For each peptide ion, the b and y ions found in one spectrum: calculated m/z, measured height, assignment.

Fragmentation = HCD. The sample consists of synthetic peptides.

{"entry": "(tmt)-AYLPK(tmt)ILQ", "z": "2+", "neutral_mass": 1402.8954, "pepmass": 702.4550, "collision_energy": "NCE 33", "msms": [[629.420, 1.00, "b7(2+)"], [572.878, 0.65, "b6(2+)"], [827.555, 0.57, "y5"], [577.355, 0.52, "b3"], [464.271, 0.34, "b2"], [301.207, 0.31, "b1"], [516.336, 0.30, "b5(2+)"], [1103.703, 0.18, "y7"], [940.639, 0.12, "y6"], [147.076, 0.03, "y1"], [260.160, 0.03, "y2"], [730.502, 0.03, "y4"], [414.281, 0.02, "y5(2+)"], [1257.833, 0.02, "b7"]]}

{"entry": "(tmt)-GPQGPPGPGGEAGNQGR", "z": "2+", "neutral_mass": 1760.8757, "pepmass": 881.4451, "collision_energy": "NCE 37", "msms": [[569.324, 1.00, "b4"], [512.303, 0.67, "b3"], [287.192, 0.57, "b1"], [602.300, 0.43, "y6"], [1193.566, 0.40, "y13"], [597.286, 0.38, "y13(2+)"], [1096.513, 0.33, "y12"], [1250.587, 0.33, "y14"], [820.451, 0.29, "b7"], [666.377, 0.22, "b5"], [942.439, 0.21, "y10"], [999.460, 0.18, "y11"], [175.119, 0.15, "y1"], [1160.590, 0.15, "b11"], [531.263, 0.11, "y5"], [738.353, 0.11, "y16(2+)"], [232.140, 0.08, "y2"], [384.244, 0.08, "b2"], [548.760, 0.08, "y12(2+)"], [974.526, 0.07, "b9"], [1475.699, 0.07, "y16"], [360.199, 0.06, "y3"], [625.797, 0.06, "y14(2+)"], [788.365, 0.06, "y8"], [474.242, 0.05, "y4"], [845.386, 0.05, "y9"], [1031.547, 0.05, "b10"], [1231.627, 0.05, "b12"], [471.723, 0.04, "y10(2+)"], [731.343, 0.04, "y7"], [1288.648, 0.03, "b13"], [1402.691, 0.02, "b14"]]}

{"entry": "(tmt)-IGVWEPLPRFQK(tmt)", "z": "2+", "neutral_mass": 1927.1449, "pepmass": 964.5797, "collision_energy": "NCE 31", "msms": [[499.344, 1.00, "b3"], [814.466, 0.82, "b5"], [400.276, 0.78, "b2"], [343.254, 0.75, "b1"], [557.850, 0.65, "y7(2+)"], [376.276, 0.45, "y1"], [685.423, 0.42, "b4"], [904.557, 0.35, "y5"], [651.403, 0.20, "y3"], [793.456, 0.14, "y11(2+)"], [504.334, 0.12, "y2"], [776.945, 0.12, "b11(2+)"], [639.382, 0.11, "b9(2+)"], [911.519, 0.11, "b6"], [715.411, 0.08, "y9(2+)"], [622.372, 0.06, "y8(2+)"], [764.945, 0.06, "y10(2+)"]]}

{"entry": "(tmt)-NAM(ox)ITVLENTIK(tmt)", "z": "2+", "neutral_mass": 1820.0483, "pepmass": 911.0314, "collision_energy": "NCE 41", "msms": [[376.276, 1.00, "y1"], [344.213, 0.85, "b1"], [415.250, 0.76, "b2"], [489.360, 0.31, "y2"], [704.450, 0.27, "y4"], [562.286, 0.23, "b3"], [590.407, 0.21, "y3"], [946.577, 0.17, "y6"], [833.493, 0.16, "y5"], [1045.646, 0.13, "y7"], [776.417, 0.12, "b5"], [1146.693, 0.08, "y8"], [675.370, 0.07, "b4"], [875.486, 0.07, "b6"], [988.570, 0.03, "b7"], [1259.777, 0.03, "y9"]]}

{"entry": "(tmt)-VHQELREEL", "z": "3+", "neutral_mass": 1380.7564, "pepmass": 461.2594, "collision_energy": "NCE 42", "msms": [[329.239, 1.00, "b1"], [466.298, 0.40, "b2"], [546.288, 0.17, "y4"], [659.372, 0.17, "y5"], [233.652, 0.11, "b2(2+)"], [788.415, 0.11, "y6"], [297.682, 0.10, "b3(2+)"], [132.102, 0.09, "y1"], [362.203, 0.09, "b4(2+)"], [916.473, 0.05, "y7"], [418.745, 0.03, "b5(2+)"], [594.356, 0.03, "b3"], [496.796, 0.02, "b6(2+)"], [723.399, 0.02, "b4"], [836.483, 0.01, "b5"]]}